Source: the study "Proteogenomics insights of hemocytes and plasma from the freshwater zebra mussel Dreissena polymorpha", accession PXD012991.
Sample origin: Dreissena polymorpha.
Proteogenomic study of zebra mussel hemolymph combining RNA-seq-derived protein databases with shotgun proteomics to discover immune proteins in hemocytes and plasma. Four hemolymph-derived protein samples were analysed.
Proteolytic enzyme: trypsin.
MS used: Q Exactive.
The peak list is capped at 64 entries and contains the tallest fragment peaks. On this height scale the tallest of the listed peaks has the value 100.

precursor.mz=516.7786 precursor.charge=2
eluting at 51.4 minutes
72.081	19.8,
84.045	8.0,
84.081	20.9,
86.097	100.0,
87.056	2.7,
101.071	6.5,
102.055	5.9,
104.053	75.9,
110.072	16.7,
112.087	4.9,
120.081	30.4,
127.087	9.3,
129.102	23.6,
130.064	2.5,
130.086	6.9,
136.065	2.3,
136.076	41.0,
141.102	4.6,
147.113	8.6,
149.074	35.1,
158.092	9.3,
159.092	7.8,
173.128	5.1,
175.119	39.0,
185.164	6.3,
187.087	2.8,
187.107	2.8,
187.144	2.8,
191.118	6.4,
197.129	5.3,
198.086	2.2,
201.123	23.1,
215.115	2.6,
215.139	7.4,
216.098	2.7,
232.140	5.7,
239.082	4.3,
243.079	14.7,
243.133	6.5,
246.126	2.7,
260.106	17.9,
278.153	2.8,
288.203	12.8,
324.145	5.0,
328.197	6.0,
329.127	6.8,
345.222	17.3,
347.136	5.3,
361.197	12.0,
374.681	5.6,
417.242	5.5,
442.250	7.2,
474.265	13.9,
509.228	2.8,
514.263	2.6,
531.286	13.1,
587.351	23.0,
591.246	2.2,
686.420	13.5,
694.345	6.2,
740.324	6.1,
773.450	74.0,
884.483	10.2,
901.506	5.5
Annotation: [(175.119, "y1"), (232.140, "y2"), (345.222, "y3"), (474.265, "y4"), (587.351, "y5"), (686.420, "y6"), (773.450, "y7"), (901.506, "y8"), (260.106, "b2"), (347.136, "b3"), (158.092, "y1-17"), (215.115, "y2-17"), (328.197, "y3-17"), (884.483, "y8-17"), (442.250, "y8-18^2"), (243.079, "b2-17"), (329.127, "b3-18"), (187.107, "int. SV"), (198.086, "int. QS-18"), (215.139, "int. IE-28"), (216.098, "int. QS"), (243.133, "int. IE"), (72.081, "immonium V"), (84.045, "immonium E-18"), (86.097, "immonium L/I"), (101.071, "immonium Q"), (102.055, "immonium E"), (104.053, "immonium M"), (112.087, "immonium R-17")]
Best hit: MQSVIELGR, 99%
Formula: C43H77N13O14S
Intensity explained: 60%
Bond coverage: 8 of 8
From protein: Isoleucine--tRNA ligase, cytoplasmic (DPMN_005150, A0A9D4MP44)
Protein positions: 836-844